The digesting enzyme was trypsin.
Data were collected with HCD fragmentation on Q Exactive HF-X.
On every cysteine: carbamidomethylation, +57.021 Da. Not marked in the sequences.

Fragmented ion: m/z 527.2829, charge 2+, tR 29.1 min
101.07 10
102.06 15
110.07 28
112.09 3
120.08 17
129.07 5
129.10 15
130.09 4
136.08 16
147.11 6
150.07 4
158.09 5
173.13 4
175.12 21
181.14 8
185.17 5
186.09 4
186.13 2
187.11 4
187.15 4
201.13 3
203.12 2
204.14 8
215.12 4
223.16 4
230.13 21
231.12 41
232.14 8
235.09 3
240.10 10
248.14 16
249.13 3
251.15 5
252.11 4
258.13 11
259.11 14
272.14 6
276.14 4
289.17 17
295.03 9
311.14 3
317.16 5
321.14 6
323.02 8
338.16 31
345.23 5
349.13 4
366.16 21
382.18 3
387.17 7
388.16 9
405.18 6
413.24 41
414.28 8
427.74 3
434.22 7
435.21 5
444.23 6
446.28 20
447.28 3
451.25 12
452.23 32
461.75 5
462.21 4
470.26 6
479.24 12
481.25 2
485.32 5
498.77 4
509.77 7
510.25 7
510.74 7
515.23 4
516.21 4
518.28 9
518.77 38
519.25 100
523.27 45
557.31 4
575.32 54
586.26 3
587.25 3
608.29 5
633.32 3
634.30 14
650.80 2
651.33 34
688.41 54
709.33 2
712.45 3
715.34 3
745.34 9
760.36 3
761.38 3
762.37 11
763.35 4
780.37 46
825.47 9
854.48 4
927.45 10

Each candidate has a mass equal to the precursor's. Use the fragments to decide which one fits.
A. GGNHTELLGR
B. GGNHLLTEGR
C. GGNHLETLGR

Pick C, GGNHLETLGR. b and y ions that find a matching peak: 10 for A, 10 for B and 14 for C.

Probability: 99%
Marked peaks:
ion	m/z
imm(E)	102.06
imm(H)	110.07
imm(R-NH3)	112.09
y1-NH3	158.09
y1	175.12
y2-NH3	215.12
y2	232.14
a4	338.16
y3	345.23
b4-NH3	349.13
b4	366.16
y7++	413.24
y4	446.28
a5	451.25
y8-NH3++	461.75
y8++	470.26
b5	479.24
internal HLET	481.25
y9++	498.77
precursor-H2O++	518.28
precursor-NH3++	518.77
y5-H2O	557.31
y5	575.32
b6	608.29
y6	688.41
b7	709.33
y7	825.47
Likely co-fragmented peptide: QFEQAYNR (2+, m/z 528.25): b2 276.14, y2 289.17, b3 405.18, y3 452.23, y4 523.27, y5 651.33, y6 780.37, y7 927.45